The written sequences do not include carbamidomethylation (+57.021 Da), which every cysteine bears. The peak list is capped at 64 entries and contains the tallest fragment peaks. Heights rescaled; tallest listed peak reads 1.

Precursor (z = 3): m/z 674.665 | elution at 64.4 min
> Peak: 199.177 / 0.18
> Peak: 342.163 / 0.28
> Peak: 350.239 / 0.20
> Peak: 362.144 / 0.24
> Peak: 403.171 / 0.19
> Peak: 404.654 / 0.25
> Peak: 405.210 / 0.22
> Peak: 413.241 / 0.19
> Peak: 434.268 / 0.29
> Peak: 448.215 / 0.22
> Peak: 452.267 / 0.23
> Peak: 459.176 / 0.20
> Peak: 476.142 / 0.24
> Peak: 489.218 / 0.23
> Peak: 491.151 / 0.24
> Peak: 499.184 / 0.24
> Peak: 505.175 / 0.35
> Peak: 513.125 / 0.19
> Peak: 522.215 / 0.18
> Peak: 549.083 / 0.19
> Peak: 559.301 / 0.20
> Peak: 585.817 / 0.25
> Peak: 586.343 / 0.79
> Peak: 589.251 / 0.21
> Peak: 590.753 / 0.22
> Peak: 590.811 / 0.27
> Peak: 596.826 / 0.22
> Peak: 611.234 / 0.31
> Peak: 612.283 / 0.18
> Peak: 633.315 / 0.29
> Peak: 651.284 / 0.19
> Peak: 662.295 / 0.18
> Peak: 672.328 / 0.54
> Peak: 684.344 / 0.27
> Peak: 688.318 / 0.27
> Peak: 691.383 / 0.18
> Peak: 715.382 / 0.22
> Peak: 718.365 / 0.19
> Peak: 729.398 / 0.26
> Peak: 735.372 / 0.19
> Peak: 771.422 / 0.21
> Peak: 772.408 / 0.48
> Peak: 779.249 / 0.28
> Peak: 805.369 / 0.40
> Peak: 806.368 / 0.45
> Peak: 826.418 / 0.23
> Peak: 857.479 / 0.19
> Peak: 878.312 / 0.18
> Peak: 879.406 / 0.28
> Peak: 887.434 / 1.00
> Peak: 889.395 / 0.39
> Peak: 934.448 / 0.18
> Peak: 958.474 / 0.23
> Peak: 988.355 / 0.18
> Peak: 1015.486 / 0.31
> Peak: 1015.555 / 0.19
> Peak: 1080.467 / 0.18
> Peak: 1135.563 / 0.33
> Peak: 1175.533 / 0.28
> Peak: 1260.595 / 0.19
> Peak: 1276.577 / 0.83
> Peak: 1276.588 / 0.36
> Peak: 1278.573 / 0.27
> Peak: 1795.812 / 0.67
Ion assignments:
y4 586.343
y5 715.382
y6 772.408
y7 887.434
y8 958.474
y9 1015.486
y10 1175.533
y11 1276.577
y12++ 688.318
y14++ 805.369
y16 1795.812
b4 413.241
b11 1135.563
y16-H2O++ 889.395
a2 199.177
Top hit: LLGESFVTCGADGEWKPR (confidence 99%)
Elemental formula: C89H136N24O28S | Explained intensity: 36% | Bonds covered: 11 of 17 | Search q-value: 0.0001

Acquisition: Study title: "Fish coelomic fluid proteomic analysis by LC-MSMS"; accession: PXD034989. The protease used was trypsin. Instrument: timsTOF Pro.